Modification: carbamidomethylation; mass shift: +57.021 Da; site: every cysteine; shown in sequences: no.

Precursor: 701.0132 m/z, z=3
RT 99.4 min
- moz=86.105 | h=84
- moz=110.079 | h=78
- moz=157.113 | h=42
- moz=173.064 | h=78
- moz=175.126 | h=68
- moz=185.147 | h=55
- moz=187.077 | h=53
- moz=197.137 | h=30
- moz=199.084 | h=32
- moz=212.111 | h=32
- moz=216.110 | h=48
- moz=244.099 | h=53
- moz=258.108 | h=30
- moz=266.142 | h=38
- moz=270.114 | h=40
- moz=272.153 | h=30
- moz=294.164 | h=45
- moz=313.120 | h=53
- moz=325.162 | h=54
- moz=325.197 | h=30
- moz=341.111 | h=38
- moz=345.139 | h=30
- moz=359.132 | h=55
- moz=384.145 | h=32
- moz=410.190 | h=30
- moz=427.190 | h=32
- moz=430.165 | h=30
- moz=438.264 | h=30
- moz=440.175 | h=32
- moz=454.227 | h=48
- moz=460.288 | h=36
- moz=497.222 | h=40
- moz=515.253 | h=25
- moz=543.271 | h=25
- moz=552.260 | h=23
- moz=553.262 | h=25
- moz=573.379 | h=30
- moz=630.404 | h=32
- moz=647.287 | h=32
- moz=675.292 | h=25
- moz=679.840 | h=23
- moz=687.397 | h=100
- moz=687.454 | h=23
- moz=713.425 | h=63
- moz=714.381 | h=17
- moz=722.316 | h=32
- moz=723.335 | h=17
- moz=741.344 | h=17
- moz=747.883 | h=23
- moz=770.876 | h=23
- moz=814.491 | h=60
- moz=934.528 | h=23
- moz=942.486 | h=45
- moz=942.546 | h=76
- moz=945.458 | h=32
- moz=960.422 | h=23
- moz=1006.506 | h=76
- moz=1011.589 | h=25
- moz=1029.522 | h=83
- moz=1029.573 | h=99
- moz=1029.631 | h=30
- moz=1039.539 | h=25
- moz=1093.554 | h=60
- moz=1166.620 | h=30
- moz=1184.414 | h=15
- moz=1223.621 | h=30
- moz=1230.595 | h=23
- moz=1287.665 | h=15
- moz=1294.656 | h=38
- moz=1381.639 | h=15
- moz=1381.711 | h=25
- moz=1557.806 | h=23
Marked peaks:
y1 +R	175.126
y4 +ATL	460.288
y5 +L	573.379
y6 +G	630.404
y10	1006.506
y11 +S	1093.554
y12 +H	1230.595
y13 +G	1287.665
y14(2+) +A	679.840
y15(2+) +S	723.335
b2 +N[+0.9840]G	173.064
b3 +A	244.099
b4 +D	359.132
b5 +A	430.165
b14	1223.621
y1-H2O	157.113
y8-CH4SO	814.491
y10-CH4SO	942.546
y11-CH4SO	1029.573
y15-H2O(2+)	714.381
y16-H2O(2+)	770.876
b4-H2O	341.111
ADA internal	258.108
Best match: N[+0.9840]GADALISAGHSGATM[+15.9949]GLATLR
Posterior probability: 0.98
PTMs: deamidation on N1 and oxidation on M16
Molecular formula: C86H145N27O32S
Error: -4.4 ppm
Share of listed intensity explained: 36%
Cleavages seen: 15 of 21
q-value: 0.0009
Source protein: Phosphate acyltransferase (plsX, O24993)
Location: 88-109
Organism: Helicobacter pylori
Residues the ladder does not order: N1-G2, G13-A14, T15-M16, A19-L21

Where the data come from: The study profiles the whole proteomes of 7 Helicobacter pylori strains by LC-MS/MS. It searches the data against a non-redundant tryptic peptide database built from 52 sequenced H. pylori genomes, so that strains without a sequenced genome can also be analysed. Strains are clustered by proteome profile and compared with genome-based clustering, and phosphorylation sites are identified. The digesting enzyme was trypsin.